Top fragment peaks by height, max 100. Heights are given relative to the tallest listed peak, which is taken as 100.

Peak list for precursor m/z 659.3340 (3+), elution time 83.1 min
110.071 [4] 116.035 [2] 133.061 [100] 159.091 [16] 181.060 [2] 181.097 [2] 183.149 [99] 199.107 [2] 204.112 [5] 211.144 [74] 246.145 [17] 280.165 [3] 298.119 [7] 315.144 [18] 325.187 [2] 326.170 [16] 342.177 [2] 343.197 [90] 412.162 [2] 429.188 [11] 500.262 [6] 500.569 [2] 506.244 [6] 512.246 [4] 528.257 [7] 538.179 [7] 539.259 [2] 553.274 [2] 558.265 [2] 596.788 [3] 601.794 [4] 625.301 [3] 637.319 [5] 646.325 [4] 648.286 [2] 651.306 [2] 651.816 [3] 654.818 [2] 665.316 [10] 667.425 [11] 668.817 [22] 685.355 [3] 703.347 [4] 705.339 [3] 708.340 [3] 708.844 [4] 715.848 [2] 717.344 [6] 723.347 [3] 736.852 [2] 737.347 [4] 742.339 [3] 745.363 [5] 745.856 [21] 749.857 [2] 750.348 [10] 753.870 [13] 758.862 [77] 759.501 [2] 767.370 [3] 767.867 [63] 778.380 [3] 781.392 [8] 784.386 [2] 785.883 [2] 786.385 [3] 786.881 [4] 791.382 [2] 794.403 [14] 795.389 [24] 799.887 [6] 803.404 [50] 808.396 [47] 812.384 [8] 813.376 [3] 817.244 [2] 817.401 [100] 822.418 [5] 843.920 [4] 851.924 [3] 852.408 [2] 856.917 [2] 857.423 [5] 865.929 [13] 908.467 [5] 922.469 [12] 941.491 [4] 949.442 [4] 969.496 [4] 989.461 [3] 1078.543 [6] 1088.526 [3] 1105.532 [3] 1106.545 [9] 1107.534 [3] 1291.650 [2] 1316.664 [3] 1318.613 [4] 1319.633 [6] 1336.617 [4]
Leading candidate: WQNVHFHRSGSPTVPIN, probability 99%
Elemental formula: C89H130N28O24; Precursor mass error: -0.6 ppm; Cleavages seen: 15 of 16; From protein: Isoform Delta 12 of Calcium/calmodulin-dependent protein kinase type II subunit delta (CAMK2D, Q13557-12); Taxon: Homo sapiens; Measured neutral mass: 1974.980 Da; Order taken from the database: W1-Q2
Labelled peaks: y1 (133.06), b14++ (817.40), internal-PI-CO (183.15), y3 (343.20), b13-H2O++ (758.86), internal-PI (211.14), b13++ (767.87), b14-H2O++ (808.40), b11++ (668.82), b2 (315.14), y2 (246.15), y3-NH3 (326.17), Imm-W (159.09), b15++ (865.93), b16++ (922.47), b3 (429.19), b5 (665.32), b6 (812.38), b4 (528.26), b2-NH3 (298.12), a4 (500.26), b12++ (717.34), y15-H2O++ (822.42), a5 (637.32), b11 (1336.62), Imm-H (110.07), b7 (949.44), b11-H2O (1318.61), b12-H2O++ isotope (708.84), b12-H2O++ (708.34), b10++ (625.30), b9++ (596.79), b8 (1105.53), b3-NH3 (412.16), a6 (784.39), b15-H2O++ (856.92), y1-NH3 (116.04), internal-PT-H2O (181.10), b8++ (553.27), internal-QNV (342.18), y3-H2O (325.19), b5-NH3 (648.29), internal-PT (199.11)

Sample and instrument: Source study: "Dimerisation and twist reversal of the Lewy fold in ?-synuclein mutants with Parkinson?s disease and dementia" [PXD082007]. Sample from Homo sapiens. Sample details: material: brain; extract: sarkosyl-insoluble fraction; clinical group: Parkinson's disease; method: label-free LC-MS/MS, Q Exactive Plus. Proteins were digested with trypsin. Note that fragmentation was by HCD.